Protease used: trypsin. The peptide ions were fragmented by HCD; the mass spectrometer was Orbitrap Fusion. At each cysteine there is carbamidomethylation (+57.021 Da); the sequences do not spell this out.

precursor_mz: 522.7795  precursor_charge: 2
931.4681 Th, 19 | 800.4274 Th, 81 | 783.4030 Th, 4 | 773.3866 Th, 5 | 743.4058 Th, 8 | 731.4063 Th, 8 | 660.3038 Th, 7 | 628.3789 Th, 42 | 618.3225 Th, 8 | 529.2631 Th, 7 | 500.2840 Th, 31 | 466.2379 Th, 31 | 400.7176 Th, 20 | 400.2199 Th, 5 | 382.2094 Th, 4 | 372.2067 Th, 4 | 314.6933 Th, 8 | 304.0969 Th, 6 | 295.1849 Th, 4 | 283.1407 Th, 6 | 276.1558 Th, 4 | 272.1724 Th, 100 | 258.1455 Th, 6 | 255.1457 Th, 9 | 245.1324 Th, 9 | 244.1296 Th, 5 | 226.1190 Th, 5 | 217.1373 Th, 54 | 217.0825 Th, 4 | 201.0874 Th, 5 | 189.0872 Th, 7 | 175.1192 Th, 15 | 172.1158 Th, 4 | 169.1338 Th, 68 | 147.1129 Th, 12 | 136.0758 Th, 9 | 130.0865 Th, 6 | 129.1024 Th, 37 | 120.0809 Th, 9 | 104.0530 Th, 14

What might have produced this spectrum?
- LMGDKVEPR (confidence 0.99)

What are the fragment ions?
272.1724 is y2 | 800.4274 is y7 | 217.1373 is a2 | 628.3789 is y5 | 466.2379 is y8^2+ | 500.2840 is y4 | 400.7176 is y7^2+ | 931.4681 is y8 | 175.1192 is y1 | 104.0530 is M immonium | 255.1457 is y2-NH3 | 245.1324 is b2 | 743.4058 is y6 | 314.6933 is y5^2+ | 304.0969 is int(MGD) | 773.3866 is b7 | 400.2199 is int(GDKV) | 244.1296 is int(DK) | 783.4030 is y7-NH3 | 372.2067 is y6^2+

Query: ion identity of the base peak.
It is y2 at m/z 272.1724: the last 2 residues (PR), charge 1+.

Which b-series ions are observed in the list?
b2 and b7.

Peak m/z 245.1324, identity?
m/z 245.1324 is identified as b2, representing the first 2 residues (LM), charge 1+.